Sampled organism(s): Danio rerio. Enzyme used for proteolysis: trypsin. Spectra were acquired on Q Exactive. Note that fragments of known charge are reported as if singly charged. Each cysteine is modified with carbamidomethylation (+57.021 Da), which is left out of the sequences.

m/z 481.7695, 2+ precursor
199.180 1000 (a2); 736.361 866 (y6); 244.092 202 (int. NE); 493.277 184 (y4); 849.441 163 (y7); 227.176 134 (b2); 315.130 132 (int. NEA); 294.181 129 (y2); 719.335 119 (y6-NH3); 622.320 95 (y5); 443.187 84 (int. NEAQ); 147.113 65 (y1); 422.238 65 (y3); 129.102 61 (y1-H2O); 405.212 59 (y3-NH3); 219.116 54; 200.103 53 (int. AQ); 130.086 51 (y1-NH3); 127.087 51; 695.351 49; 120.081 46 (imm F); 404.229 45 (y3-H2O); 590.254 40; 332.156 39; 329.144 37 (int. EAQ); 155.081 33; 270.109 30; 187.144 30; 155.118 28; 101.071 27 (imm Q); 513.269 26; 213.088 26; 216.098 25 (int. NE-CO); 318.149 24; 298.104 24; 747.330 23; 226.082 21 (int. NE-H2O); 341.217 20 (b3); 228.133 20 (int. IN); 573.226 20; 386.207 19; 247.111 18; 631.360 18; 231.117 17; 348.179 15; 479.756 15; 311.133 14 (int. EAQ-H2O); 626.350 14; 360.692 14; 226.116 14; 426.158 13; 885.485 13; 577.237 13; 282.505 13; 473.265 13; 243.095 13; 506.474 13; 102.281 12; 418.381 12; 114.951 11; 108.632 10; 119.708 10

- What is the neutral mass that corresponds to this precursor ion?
  961.524 Da, found by subtracting 1.00728 from the m/z and multiplying the difference by 2.

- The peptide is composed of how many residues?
  Residues: 8.

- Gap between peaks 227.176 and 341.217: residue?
  The match is asparagine (N): gap 114.041, residue mass 114.043.

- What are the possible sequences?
  LINEAQFK
Certainty: very strong